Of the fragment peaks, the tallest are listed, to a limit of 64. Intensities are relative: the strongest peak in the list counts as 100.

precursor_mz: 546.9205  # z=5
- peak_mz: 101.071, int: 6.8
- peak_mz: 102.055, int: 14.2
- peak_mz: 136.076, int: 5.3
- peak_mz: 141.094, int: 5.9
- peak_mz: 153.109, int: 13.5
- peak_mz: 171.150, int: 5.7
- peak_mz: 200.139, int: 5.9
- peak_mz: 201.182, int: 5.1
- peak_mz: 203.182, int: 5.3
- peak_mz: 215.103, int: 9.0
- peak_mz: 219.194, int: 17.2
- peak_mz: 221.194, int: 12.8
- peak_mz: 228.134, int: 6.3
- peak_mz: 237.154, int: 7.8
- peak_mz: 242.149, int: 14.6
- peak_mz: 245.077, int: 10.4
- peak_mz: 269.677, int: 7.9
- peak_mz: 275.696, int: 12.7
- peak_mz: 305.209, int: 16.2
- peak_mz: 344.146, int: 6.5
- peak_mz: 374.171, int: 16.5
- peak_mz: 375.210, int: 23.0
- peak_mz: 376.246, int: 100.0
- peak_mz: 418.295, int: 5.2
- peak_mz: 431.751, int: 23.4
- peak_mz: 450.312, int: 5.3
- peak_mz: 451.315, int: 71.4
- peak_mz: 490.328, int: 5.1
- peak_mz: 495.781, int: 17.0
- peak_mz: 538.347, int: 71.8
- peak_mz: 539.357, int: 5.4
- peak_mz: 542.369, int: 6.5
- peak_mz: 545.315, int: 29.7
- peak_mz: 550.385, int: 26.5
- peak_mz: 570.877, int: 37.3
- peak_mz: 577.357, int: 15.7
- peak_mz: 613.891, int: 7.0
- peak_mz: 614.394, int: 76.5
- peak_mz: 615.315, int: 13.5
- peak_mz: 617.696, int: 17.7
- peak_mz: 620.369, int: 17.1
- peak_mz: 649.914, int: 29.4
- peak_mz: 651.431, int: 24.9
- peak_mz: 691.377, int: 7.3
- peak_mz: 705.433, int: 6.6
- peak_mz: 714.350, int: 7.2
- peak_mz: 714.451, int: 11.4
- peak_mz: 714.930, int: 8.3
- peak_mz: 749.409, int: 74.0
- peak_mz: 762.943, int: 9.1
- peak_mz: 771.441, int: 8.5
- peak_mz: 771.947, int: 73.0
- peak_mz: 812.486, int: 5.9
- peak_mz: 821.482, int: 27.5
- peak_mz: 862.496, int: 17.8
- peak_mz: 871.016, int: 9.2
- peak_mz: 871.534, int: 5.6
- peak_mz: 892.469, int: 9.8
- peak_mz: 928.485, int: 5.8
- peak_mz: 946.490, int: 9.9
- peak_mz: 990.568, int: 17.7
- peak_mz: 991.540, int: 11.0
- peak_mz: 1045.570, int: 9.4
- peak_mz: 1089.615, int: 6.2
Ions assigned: 451.32 (y1); 538.35 (y2); 269.68 (y2++); 651.43 (y3); 542.37 (y4++); 570.88 (y5++); 614.39 (y6++); 649.91 (y7++); 771.95 (y9++); 821.48 (y10++); 871.02 (y11++); 376.25 (b1); 620.37 (b3); 749.41 (b4); 862.50 (b5); 1089.62 (b7); 705.43 (y8-H2O++); 762.94 (y9-H2O++); 200.14 (int(QV-CO)); 215.10 (int(VD)); 228.13 (int(QV)); 242.15 (int(IQ)); 245.08 (int(DE)); 344.15 (int(VDE)); 374.17 (int(PFE)); 490.33 (int(GK[iTRAQ8plex])); 577.36 (int(SGK[iTRAQ8plex])); 615.32 (int(PFEIQ)); 101.07 (imm Q); 102.06 (imm E); 305.21 (tag ion)
Sequence: [iTRAQ8plex]-APFEIQVVDEASGK[iTRAQ8plex]ISK[iTRAQ8plex] (very high, 99%)
Molecular formula: C102[13C]21H204N29[15N]3O36
Theoretical neutral mass: 2729.5732 Da
Mass error: -2.6 ppm
Intensity explained: 69%
Bond coverage: 14 of 16
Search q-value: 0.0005
Organism: Phaeodactylum tricornutum
Neutral mass: 2729.566 Da
Order not shown by the fragments: P2-F3, D9-E10

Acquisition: The sample originates from Phaeodactylum tricornutum. Experimental condition: material: cells. Proteins were digested with trypsin. Tandem mass spectra were obtained on LTQ Orbitrap Velos.